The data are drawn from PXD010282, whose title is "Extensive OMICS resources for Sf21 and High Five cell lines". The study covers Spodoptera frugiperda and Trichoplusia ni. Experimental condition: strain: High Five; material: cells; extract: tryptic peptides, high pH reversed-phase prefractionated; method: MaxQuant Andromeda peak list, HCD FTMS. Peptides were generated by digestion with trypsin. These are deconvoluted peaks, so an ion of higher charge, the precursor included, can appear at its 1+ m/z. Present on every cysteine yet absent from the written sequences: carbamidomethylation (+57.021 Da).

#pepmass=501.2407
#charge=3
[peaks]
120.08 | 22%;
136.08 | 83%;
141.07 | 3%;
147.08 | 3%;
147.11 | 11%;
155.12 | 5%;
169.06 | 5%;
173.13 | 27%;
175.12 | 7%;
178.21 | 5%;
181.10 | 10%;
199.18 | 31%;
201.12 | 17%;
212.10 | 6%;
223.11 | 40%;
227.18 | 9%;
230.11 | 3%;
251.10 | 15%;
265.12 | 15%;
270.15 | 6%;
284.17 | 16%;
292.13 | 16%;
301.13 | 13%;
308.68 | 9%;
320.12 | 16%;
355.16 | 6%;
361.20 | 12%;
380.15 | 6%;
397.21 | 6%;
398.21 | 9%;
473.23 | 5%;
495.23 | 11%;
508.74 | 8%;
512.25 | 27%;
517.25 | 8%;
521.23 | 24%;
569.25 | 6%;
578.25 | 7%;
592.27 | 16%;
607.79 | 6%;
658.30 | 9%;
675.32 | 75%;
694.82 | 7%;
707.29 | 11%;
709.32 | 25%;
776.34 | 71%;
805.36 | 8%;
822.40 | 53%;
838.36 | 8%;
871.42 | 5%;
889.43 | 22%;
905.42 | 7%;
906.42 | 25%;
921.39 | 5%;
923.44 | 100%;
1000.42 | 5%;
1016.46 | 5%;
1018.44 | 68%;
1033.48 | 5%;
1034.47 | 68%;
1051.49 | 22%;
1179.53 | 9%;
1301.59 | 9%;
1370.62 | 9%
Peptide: LSSYQTFYNNHK
Estimated probability: 99%
Theoretical neutral mass: 1500.6997 Da
Error: +0.4 ppm
Source protein: Eukaryotic translation initiation factor 3 subunit M (LOC113508254, A0A7E5X1G5)
Measured neutral mass: 1500.700 Da
Residues whose order the peaks leave open: none
Fragment matches: y1 (147.11); y2 (284.17); y3 (398.21); y4 (512.25); y5 (675.32); y6 (822.40); y7 (923.44); y8 (1051.49); y9^2+ (607.79); y10 (1301.59); y11^2+ (694.82); b2 (201.12); y5-NH3 (658.30); y6-NH3 (805.36); y7-H2O (905.42); y7-NH3 (906.42); y8-H2O (1033.48); y8-NH3 (1034.47); y8-H2O^2+ (517.25); y11-H2O (1370.62); b3-H2O (270.15); a2 (173.13); parent-H2O^3+ (495.23); internal-QT-H2O (212.10); internal-SY-CO (223.11); internal-QT (230.11); internal-SY (251.10); internal-YQ (292.13); immonium F (120.08); immonium Y (136.08)